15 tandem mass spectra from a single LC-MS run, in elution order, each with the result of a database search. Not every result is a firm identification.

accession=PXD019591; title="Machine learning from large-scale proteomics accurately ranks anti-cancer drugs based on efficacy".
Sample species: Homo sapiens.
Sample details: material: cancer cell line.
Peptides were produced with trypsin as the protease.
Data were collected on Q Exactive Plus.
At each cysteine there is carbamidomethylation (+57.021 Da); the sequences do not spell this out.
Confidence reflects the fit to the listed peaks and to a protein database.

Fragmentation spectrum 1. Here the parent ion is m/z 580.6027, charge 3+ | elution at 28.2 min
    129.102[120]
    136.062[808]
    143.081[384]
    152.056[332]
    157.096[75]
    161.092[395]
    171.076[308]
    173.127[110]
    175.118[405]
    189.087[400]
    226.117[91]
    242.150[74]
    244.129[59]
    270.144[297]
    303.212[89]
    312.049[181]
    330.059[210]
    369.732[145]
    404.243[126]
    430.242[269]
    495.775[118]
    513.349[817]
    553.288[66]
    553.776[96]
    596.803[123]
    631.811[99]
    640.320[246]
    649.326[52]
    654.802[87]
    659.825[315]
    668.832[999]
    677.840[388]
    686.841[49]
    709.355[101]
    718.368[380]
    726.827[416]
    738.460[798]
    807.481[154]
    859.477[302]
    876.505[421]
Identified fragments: 129.102 -> VG-CO internal | 157.096 -> VG internal | 161.092 -> a2 | 171.076 -> b2-H2O | 175.118 -> y1 | 189.087 -> b2 | 226.117 -> PQ internal | 244.129 -> VGS internal | 270.144 -> b3-H2O | 303.212 -> y2 | 369.732 -> y6²⁺ | 404.243 -> y7-H3PO4²⁺ | 513.349 -> y4 | 553.776 -> y9²⁺ | 649.326 -> y12-H3PO4²⁺ | 654.802 -> y11²⁺ | 677.840 -> y13-H3PO4²⁺ | 726.827 -> y13²⁺ | 738.460 -> y6 | 807.481 -> y7-H3PO4
ID: STVGSSDNSS(+79.97)PQPLKR 98%

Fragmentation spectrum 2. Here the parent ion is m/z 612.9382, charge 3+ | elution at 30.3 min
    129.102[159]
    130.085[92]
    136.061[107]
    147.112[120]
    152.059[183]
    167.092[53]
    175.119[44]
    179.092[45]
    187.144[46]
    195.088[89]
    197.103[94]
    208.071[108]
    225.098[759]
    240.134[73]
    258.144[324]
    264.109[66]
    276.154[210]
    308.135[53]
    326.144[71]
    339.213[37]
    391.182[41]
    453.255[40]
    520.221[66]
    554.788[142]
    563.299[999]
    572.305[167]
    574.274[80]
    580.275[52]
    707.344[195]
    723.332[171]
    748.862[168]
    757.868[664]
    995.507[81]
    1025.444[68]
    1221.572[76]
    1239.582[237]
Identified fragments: 129.102 -> y1-H2O | 130.085 -> y1-NH3 | 147.112 -> y1 | 197.103 -> a2 | 225.098 -> b2 | 258.144 -> y2-H2O | 276.154 -> y2 | 308.135 -> b3-H2O | 326.144 -> b3 | 391.182 -> y3 | 520.221 -> y4 | 580.275 -> parent-H3PO4³⁺ | 707.344 -> y12-H3PO4²⁺ | 757.868 -> y13-H3PO4²⁺
ID: SHTITRPLES(+79.97)DEDEK 75%; else SHTIT(+79.97)RPLESDEDEK 15%
The site of the modification is ambiguous.

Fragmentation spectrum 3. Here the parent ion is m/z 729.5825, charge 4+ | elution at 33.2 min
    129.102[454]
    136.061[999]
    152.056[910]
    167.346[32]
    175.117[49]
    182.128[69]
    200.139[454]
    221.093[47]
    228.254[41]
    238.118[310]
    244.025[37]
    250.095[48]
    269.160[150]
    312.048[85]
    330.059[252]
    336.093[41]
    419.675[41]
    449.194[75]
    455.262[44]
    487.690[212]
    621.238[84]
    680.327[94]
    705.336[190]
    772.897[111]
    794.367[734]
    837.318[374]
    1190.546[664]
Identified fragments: 175.117 -> y1 | 182.128 -> b2-H2O | 200.139 -> b2 | 269.160 -> b3-H3PO4 | 336.093 -> S(+79.97)PA internal | 449.194 -> y3 | 487.690 -> y8²⁺ | 621.238 -> y5 | 794.367 -> y23³⁺ | 837.318 -> y7
ID: AKS(+79.97)PAPGLASGDRPPSVSSVHSEGDCNR 25%; else AKSPAPGLAS(+79.97)GDRPPSVSSVHSEGDCNR 20%; else AKSPAPGLASGDRPPSVS(+79.97)SVHSEGDCNR 15%; else AKSPAPGLASGDRPPS(+79.97)VSSVHSEGDCNR 15%; else something unlisted 25%
The site of the modification is ambiguous.

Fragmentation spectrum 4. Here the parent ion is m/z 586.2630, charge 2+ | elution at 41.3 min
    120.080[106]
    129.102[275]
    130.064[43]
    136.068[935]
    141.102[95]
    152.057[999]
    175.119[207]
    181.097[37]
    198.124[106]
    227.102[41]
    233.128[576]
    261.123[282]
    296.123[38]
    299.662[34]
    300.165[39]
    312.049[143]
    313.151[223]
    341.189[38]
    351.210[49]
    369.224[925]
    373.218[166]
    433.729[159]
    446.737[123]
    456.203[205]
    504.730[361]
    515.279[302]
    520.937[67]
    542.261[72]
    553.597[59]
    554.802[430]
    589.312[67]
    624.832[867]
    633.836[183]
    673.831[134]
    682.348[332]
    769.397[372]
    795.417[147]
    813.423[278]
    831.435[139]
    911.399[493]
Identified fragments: 175.119 -> y1 | 233.128 -> a2 | 261.123 -> b2 | 351.210 -> y3-H2O | 369.224 -> y3 | 456.203 -> y7²⁺ | 504.730 -> y8²⁺ | 813.423 -> y7-H3PO4 | 911.399 -> y7
ID: YPPYTT(+79.97)PPR 40%; else YPPYT(+79.97)TPPR 35%; else YPPY(+79.97)TTPPR 20%
The site of the modification is ambiguous.

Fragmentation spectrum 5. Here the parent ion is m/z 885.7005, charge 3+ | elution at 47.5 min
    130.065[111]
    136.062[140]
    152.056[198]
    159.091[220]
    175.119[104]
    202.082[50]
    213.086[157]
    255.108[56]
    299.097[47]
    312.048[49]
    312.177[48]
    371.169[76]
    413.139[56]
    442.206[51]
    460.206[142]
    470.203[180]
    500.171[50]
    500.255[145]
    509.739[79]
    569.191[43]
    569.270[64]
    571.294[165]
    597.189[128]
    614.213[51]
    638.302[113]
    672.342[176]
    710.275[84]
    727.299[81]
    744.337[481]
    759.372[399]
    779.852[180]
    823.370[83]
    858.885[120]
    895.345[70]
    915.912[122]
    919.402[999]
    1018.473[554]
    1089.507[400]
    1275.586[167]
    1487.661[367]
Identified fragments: 159.091 -> Imm-W | 175.119 -> y1 | 202.082 -> b2 | 213.086 -> PD internal | 312.177 -> y2 | 460.206 -> y8²⁺ | 470.203 -> APDW internal | 500.171 -> b5-H3PO4 | 500.255 -> y4 | 509.739 -> y9²⁺ | 569.270 -> PDWAV internal | 571.294 -> y5 | 614.213 -> b6-H3PO4 | 638.302 -> y11²⁺ | 672.342 -> y6 | 727.299 -> b7-H3PO4 | 744.337 -> y13²⁺ | 759.372 -> y7 | 779.852 -> y14²⁺ | 823.370 -> y15²⁺ | 858.885 -> y16²⁺ | 915.912 -> y17²⁺ | 919.402 -> y8 | 1018.473 -> y9 | 1089.507 -> y10 | 1275.586 -> y11 | 1487.661 -> y13
ID: SNS(+79.97)DNNLNASAPDWAVCSTATSHR 95%

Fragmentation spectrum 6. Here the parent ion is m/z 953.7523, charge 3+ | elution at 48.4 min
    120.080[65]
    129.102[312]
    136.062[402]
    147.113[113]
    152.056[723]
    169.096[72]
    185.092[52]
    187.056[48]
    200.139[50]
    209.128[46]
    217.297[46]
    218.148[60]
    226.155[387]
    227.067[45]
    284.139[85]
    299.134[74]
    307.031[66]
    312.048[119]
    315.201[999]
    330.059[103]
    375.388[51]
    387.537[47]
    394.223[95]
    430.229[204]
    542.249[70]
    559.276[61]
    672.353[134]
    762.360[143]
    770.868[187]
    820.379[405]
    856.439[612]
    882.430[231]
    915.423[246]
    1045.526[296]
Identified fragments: 120.080 -> Imm-F | 129.102 -> y1-H2O | 147.113 -> y1 | 169.096 -> PA internal | 185.092 -> PS internal | 200.139 -> y2-H2O | 209.128 -> b2-NH3 | 218.148 -> y2 | 226.155 -> b2 | 284.139 -> PW internal | 299.134 -> PSN internal | 315.201 -> y3 | 394.223 -> b3-H2O | 430.229 -> y4 | 542.249 -> y5-NH3 | 559.276 -> y5 | 672.353 -> y6 | 770.868 -> b13-H3PO4²⁺ | 820.379 -> b6 | 856.439 -> y8 | 1045.526 -> b8
ID: KPWTCFPKPSNS(+79.97)QPTS(+79.97)PSLEDPAK 45%; else KPWTCFPKPS(+79.97)NSQPTS(+79.97)PSLEDPAK 30%; else KPWTCFPKPSNS(+79.97)QPT(+79.97)SPSLEDPAK 5%; else KPWTCFPKPS(+79.97)NSQPT(+79.97)SPSLEDPAK 5%; else something unlisted 15%
The site of the modification is ambiguous.

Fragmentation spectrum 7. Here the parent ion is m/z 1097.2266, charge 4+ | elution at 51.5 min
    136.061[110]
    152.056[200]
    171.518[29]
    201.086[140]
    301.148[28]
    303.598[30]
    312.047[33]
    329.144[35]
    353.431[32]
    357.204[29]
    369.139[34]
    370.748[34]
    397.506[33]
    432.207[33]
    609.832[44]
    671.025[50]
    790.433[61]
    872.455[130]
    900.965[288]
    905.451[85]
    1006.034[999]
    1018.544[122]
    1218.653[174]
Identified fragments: 201.086 -> AE internal | 301.148 -> a4 | 329.144 -> b4 | 609.832 -> y10²⁺ | 671.025 -> y18³⁺ | 790.433 -> y6 | 872.455 -> y15²⁺ | 900.965 -> y16²⁺ | 905.451 -> y7 | 1006.034 -> y18²⁺ | 1018.544 -> y8 | 1218.653 -> y10
ID: GAAEEEQQDS(+79.97)GS(+79.97)EPRGDEDDIPLGPQSNVSLLDQHQHLK 60%; else something unlisted 40%

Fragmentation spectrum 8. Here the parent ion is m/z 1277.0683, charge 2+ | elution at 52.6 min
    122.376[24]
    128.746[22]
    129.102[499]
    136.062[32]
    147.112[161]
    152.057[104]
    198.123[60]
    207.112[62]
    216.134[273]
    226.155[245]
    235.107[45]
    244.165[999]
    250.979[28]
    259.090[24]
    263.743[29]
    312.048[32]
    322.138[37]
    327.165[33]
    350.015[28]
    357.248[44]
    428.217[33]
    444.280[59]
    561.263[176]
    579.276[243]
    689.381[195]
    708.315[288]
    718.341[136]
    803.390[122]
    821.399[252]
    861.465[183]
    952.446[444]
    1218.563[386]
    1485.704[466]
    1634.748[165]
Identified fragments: 129.102 -> y1-H2O | 147.112 -> y1 | 198.123 -> SK-H2O internal | 207.112 -> a2 | 216.134 -> SK internal | 226.155 -> y2-H2O | 235.107 -> b2 | 244.165 -> y2 | 259.090 -> EE internal | 322.138 -> b3 | 357.248 -> y3 | 444.280 -> y4 | 561.263 -> b5-H2O | 579.276 -> b5 | 689.381 -> y7 | 708.315 -> b6 | 803.390 -> b7-H2O | 821.399 -> b7 | 861.465 -> y9 | 952.446 -> b8 | 1634.748 -> y16-H3PO4
ID: SFSKEELMSS(+79.97)DLEETAGSTSIPK 60%; else SFSKEELMS(+79.97)SDLEETAGSTSIPK 35%
The site of the modification is ambiguous.

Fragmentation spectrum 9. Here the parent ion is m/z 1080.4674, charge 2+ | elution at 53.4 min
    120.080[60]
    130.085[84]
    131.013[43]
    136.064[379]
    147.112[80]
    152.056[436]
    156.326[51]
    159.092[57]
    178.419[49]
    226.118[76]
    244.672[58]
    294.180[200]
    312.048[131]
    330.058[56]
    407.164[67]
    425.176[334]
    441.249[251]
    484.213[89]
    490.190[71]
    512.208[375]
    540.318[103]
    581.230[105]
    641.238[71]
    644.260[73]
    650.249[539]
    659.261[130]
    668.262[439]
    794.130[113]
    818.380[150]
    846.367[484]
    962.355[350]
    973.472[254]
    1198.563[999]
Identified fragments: 120.080 -> Imm-F | 130.085 -> y1-NH3 | 147.112 -> y1 | 226.118 -> PQ internal | 294.180 -> y2 | 407.164 -> b4-H2O | 425.176 -> b4 | 441.249 -> y3 | 484.213 -> a5 | 512.208 -> b5 | 540.318 -> y4 | 581.230 -> b6-H2O | 668.262 -> b7-H3PO4 | 962.355 -> b9 | 973.472 -> y9 | 1198.563 -> y11
ID: (+42.01)-ASSHSSS(+79.97)PVPQGSSSDVFFK 50%; else (+42.01)-ASSHSS(+79.97)SPVPQGSSSDVFFK 35%
The site of the modification is ambiguous.

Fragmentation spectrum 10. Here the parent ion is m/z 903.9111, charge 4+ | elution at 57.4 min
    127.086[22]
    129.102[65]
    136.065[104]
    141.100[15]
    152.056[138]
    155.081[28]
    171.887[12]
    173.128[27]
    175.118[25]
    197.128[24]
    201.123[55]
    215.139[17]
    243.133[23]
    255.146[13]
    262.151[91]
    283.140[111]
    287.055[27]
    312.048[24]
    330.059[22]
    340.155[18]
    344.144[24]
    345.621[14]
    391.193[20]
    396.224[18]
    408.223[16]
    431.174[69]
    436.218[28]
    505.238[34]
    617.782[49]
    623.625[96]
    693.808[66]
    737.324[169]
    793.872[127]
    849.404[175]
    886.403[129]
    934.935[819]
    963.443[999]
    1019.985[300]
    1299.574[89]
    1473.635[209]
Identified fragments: 127.086 -> GP-CO internal | 155.081 -> GP internal | 173.128 -> SL-CO internal | 175.118 -> y1 | 201.123 -> SL internal | 215.139 -> LE-CO internal | 243.133 -> LE internal | 262.151 -> y2 | 283.140 -> PGQ internal | 344.144 -> LDD internal | 391.193 -> y3 | 396.224 -> PGQL internal | 431.174 -> SLDD internal | 505.238 -> y4 | 617.782 -> b11-H3PO4²⁺ | 623.625 -> y17³⁺ | 693.808 -> y12²⁺ | 737.324 -> y13²⁺ | 793.872 -> y14²⁺ | 849.404 -> y7 | 886.403 -> y16²⁺ | 934.935 -> y17²⁺ | 963.443 -> y18²⁺ | 1019.985 -> y19²⁺ | 1299.574 -> y11 | 1473.635 -> y13
ID: KIS(+79.97)ENSYSLDDLEIGPGQLSSSTFDSEKNESR 30%; else KISENS(+79.97)YSLDDLEIGPGQLSSSTFDSEKNESR 30%; else KISENSYS(+79.97)LDDLEIGPGQLSSSTFDSEKNESR 25%
The site of the modification is ambiguous.

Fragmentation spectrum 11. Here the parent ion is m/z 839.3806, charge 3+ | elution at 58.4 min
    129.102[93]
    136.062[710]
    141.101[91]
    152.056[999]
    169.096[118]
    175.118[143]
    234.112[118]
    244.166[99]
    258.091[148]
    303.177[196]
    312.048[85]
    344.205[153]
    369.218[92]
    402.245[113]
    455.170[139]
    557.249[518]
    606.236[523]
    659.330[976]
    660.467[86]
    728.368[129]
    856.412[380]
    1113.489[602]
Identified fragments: 141.101 -> PA-CO internal | 169.096 -> PA internal | 175.118 -> y1 | 258.091 -> PC internal | 303.177 -> y2 | 369.218 -> b4 | 402.245 -> y3 | 557.249 -> y9-H3PO4²⁺ | 606.236 -> y9²⁺ | 659.330 -> y5 | 856.412 -> y7-H3PO4 | 1113.489 -> y9-H3PO4
ID: LSPAYSLGSLTGASPCQS(+79.97)PCVQR 90%

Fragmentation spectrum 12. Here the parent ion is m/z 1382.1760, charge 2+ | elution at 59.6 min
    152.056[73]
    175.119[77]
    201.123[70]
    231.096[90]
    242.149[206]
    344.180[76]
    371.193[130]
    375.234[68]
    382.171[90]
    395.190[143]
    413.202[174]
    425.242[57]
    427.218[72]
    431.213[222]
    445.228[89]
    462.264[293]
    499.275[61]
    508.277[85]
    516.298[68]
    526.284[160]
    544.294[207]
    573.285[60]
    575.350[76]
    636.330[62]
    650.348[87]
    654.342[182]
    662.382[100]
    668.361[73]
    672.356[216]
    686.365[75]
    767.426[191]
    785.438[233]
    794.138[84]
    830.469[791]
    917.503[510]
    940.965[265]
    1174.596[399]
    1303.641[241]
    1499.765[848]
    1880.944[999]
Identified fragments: 175.119 -> y1 | 201.123 -> b2 | 231.096 -> TE internal | 242.149 -> IQ internal | 344.180 -> TEI internal | 371.193 -> EIQ internal | 375.234 -> y3 | 413.202 -> b4-H2O | 431.213 -> b4 | 445.228 -> TTEI internal | 462.264 -> y4 | 516.298 -> a5 | 526.284 -> b5-H2O | 544.294 -> b5 | 575.350 -> y5 | 654.342 -> b6-H2O | 662.382 -> y6 | 672.356 -> b6 | 767.426 -> b7-H2O | 785.438 -> b7 | 830.469 -> y8 | 917.503 -> y9 | 940.965 -> y18-H3PO4²⁺ | 1174.596 -> y11 | 1303.641 -> y12 | 1499.765 -> y14 | 1880.944 -> y18-H3PO4
ID: VTTEIQLPSQS(+79.97)PVEEQSPASLSSLR 75%; else VTTEIQLPS(+79.97)QSPVEEQSPASLSSLR 20%
The site of the modification is ambiguous.

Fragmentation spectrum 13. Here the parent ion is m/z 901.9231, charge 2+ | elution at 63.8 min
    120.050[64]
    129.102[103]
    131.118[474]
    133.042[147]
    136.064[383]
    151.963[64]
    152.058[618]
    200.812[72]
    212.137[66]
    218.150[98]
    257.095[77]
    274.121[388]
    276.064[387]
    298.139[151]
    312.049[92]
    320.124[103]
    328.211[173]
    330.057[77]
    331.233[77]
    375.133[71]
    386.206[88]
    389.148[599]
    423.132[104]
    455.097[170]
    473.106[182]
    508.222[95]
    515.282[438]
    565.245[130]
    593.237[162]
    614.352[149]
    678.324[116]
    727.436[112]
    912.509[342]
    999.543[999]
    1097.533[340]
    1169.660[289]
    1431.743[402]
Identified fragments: 129.102 -> y1-H2O | 133.042 -> Imm-C(cam) | 218.150 -> y2 | 274.121 -> b2 | 276.064 -> CD internal | 320.124 -> DFG internal | 331.233 -> y3 | 386.206 -> ISGQ internal | 389.148 -> b3 | 423.132 -> CDF internal | 515.282 -> y5-H3PO4 | 565.245 -> a5 | 593.237 -> b5 | 614.352 -> y6-H3PO4 | 727.436 -> y7-H3PO4 | 912.509 -> y9-H3PO4 | 999.543 -> y10-H3PO4 | 1169.660 -> y12-H3PO4 | 1431.743 -> y14-H3PO4
ID: LCDFGISGQLVDS(+79.97)IAK 99%

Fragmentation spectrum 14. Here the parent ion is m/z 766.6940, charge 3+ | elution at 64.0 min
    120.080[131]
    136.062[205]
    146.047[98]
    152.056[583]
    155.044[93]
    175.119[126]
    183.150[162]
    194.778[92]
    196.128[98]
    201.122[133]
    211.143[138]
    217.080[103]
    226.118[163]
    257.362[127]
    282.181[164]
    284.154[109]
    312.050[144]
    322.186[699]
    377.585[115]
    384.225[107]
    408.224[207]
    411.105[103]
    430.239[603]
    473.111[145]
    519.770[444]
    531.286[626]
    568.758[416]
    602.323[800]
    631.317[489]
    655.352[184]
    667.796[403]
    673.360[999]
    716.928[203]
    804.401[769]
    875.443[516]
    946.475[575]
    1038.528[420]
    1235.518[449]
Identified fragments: 175.119 -> y1 | 201.122 -> TV internal | 217.080 -> b2 | 430.239 -> y4 | 531.286 -> y5 | 602.323 -> y6 | 655.352 -> y7-H2O | 673.360 -> y7 | 804.401 -> y8 | 875.443 -> y9 | 946.475 -> y10 | 1235.518 -> b12-H2O
ID: TDTS(+79.97)PVLETAGTVAAMAATPSAR 65%; else TDT(+79.97)SPVLETAGTVAAMAATPSAR 10%; else TDTSPVLET(+79.97)AGTVAAMAATPSAR 5%; else something unlisted 20%
The site of the modification is ambiguous.

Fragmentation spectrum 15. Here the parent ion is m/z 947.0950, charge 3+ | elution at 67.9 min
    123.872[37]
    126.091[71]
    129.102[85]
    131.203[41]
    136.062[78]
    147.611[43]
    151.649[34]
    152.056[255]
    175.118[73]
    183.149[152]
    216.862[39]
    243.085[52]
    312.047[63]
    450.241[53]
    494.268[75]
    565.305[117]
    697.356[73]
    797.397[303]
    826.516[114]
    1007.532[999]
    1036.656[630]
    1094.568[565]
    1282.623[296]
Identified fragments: 175.118 -> y1 | 494.268 -> y4 | 565.305 -> y5 | 797.397 -> y7 | 1007.532 -> y9 | 1094.568 -> y10 | 1282.623 -> y12
ID: S(+79.97)KTSTEDLMNLEQGMSPITMATFAR 30%; else SKTS(+79.97)TEDLMNLEQGMSPITMATFAR 30%; else SKTST(+79.97)EDLMNLEQGMSPITMATFAR 15%; else SKT(+79.97)STEDLMNLEQGMSPITMATFAR 15%
The site of the modification is ambiguous.